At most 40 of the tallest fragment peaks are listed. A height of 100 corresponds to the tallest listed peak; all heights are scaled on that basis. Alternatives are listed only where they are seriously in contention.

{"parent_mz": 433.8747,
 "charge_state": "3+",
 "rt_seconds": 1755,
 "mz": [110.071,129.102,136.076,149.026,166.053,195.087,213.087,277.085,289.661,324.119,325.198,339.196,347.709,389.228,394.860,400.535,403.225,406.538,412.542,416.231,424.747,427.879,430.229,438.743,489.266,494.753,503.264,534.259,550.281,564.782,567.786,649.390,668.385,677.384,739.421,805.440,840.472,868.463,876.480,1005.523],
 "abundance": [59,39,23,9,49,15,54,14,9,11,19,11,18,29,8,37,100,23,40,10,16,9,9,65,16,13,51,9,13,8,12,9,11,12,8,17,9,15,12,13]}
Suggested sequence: HGLRNVQAEEM[+15.9949]
Estimated confidence: 99%
Modifications: oxidation on M11
Chemical formula: C52H86N18O19S
Precursor error: -1.1 ppm
Matched intensity: 56%
Bond coverage: 7 of 10
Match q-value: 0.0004
Species: Homo sapiens
Measured neutral mass: 1298.602 Da
Order not shown by the fragments: H1-G2, L3-N5
Marked peaks: 110.071 -> immonium H, 166.053 -> y1, 195.087 -> b2, 277.085 -> y2-H2O, 289.661 -> b5 2+, 339.196 -> b6 2+, 403.225 -> b7 2+, 412.542 -> prec-CH4SO 3+, 430.229 -> b8-NH3 2+, 438.743 -> b8 2+, 494.753 -> b9-NH3 2+, 503.264 -> b9 2+, 567.786 -> b10 2+, 649.390 -> a6, 677.384 -> b6, 805.440 -> b7, 876.480 -> b8, 1005.523 -> b9

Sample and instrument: Sample origin: Homo sapiens. Experimental condition: extract: HLA-I bound peptides (immunoprecipitation). Which protease was used? None; the peptides were measured undigested. Spectra were acquired by HCD fragmentation; the instrument was Orbitrap Fusion Lumos.